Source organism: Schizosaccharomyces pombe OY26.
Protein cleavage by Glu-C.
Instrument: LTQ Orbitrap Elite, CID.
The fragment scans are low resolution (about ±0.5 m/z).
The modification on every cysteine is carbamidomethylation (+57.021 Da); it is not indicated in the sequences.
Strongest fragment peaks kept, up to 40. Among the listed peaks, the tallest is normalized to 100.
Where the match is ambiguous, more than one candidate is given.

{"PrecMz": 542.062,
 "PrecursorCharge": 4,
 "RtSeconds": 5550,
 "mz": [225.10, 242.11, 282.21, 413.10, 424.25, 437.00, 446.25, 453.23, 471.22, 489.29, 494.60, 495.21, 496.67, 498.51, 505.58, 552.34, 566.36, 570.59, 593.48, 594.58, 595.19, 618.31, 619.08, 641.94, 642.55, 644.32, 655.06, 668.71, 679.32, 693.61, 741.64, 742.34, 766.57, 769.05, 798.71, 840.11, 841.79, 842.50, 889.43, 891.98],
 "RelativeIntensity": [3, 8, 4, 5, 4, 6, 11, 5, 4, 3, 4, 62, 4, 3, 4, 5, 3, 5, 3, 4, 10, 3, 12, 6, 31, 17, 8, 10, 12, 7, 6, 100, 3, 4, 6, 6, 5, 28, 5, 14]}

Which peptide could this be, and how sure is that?
IQAAVSIPVMAKVRIGHFVE
P(correct): 99%

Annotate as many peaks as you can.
{"742.34": "y13²⁺", "495.21": "y13³⁺", "644.32": "y11²⁺", "891.98": "y16²⁺", "242.11": "b2", "655.06": "b13²⁺", "693.61": "y12²⁺", "798.71": "y14²⁺", "552.34": "b6-H2O", "225.10": "b2-NH3"}

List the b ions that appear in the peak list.
b2 and b13.